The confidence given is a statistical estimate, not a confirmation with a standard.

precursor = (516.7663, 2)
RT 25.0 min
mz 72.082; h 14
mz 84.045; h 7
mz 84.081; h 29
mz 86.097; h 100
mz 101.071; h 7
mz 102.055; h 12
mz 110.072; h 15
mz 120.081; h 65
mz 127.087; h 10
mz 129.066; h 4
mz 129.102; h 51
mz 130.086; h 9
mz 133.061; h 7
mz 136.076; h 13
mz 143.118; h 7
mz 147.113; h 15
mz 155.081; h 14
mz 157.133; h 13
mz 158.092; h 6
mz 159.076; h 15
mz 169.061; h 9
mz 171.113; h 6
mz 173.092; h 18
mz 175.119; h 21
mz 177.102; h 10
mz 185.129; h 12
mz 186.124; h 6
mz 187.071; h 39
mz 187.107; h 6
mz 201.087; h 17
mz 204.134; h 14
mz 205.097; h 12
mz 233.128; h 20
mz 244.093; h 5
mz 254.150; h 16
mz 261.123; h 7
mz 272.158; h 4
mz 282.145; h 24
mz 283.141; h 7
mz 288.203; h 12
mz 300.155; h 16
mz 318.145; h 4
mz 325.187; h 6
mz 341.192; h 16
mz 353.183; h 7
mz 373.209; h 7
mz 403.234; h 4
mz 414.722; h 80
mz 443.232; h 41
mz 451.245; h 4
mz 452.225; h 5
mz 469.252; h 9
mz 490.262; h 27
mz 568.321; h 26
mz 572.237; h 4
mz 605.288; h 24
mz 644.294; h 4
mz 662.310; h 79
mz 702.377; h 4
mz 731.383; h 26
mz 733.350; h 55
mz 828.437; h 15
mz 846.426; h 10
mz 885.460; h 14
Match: FGPYVQHGK, 99%
Modifications: none | Calculated mass: 1031.5189 Da | Error: -0.8 ppm | Backbone bonds with an ion: 8 of 8 | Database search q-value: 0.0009 | Order taken from the database: none
Fragment annotation:
y7++	414.722
imm. F	120.081
y1-H2O	129.102
y8++	443.232
imm. K-NH3	84.081
y5	568.321
y6	731.383
y3	341.192
y1	147.113
imm. H	110.072
y7	828.437
y2	204.134
imm. V	72.082
y8	885.460
imm. Y	136.076
b2	205.097
a2	177.102
y1-NH3	130.086
y4	469.252
imm. Q-NH3	84.045
imm. Q	101.071
y2-H2O	186.124
y2-NH3	187.107
y4-NH3	452.225
internal-GPY	318.145

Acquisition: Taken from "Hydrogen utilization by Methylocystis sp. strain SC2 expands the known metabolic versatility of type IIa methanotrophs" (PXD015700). Source species: Methylocystis hydrogenophila. Sample details: strain: SC2; material: cells. The proteins were cleaved with trypsin. Instrument = Q Exactive.